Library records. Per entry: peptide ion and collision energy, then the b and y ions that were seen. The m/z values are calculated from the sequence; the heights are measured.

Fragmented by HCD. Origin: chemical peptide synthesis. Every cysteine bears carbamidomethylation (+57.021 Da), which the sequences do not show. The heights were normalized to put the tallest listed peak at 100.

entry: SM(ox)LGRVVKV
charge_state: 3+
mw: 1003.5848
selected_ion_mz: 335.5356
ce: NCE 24
mz_values: [385.77, 459.28, 329.22, 235.07, 118.09, 246.18, 657.44, 759.42, 345.25, 444.26, 660.35]
intensity_values: [100, 25, 24, 17, 11, 9, 5, 3, 2, 1, 1]
annotation: ["y7++", "y8++", "y6++", "b2", "y1", "y2", "y6", "b7", "y3", "b8++", "b6"]

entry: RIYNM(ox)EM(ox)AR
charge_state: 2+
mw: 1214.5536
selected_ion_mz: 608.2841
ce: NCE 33
mz_values: [175.12, 547.30, 823.38, 246.16, 433.26, 393.19, 270.19, 1059.46, 347.67, 1041.45, 485.71, 412.19]
intensity_values: [100, 48, 45, 31, 30, 21, 19, 18, 18, 16, 15, 15]
annotation: ["y1", "b4", "b6", "y2", "b3", "y3", "b2", "y8", "b5++", "b8", "b7++", "b6++"]

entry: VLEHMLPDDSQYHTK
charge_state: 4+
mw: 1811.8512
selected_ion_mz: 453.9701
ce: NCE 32
mz_values: [545.74, 548.28, 479.26, 610.30, 385.22, 248.16, 993.43, 382.19, 878.40, 763.37, 364.16, 676.34, 147.11, 1090.48, 491.23, 723.39, 439.70, 213.16, 497.22, 602.29, 571.93, 305.65, 736.34, 274.64, 468.24, 534.24, 240.13, 522.57, 667.81, 338.67, 1203.56]
intensity_values: [100, 68, 47, 45, 45, 44, 43, 42, 40, 38, 25, 24, 19, 18, 17, 17, 16, 14, 13, 9, 9, 6, 5, 5, 5, 4, 3, 3, 2, 2, 2]
annotation: ["y9++", "y4", "b4", "b5", "y3", "y2", "y8", "y6++", "y7", "y6", "y9+++", "y5", "y1", "y9", "y12+++", "b6", "y7++", "b2", "y8++", "y10++", "y14+++", "b5++", "y12++", "y4++", "b8++", "y13+++", "b4++", "b13+++", "y11++", "y5++", "y10"]

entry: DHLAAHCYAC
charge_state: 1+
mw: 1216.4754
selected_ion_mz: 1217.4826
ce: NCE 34
mz_values: [508.25, 710.24, 437.21, 366.18, 253.09, 645.31, 805.34, 781.28, 968.40, 1039.44, 852.31, 1102.46, 573.18, 965.40, 250.09, 179.05, 413.15]
intensity_values: [100, 74, 68, 60, 54, 50, 41, 22, 22, 19, 19, 15, 13, 12, 8, 4, 2]
annotation: ["b5", "y5", "b4", "b3", "b2", "b6", "b7", "y6", "b8", "b9", "y7", "y9", "y4", "y8", "y2", "y1", "y3"]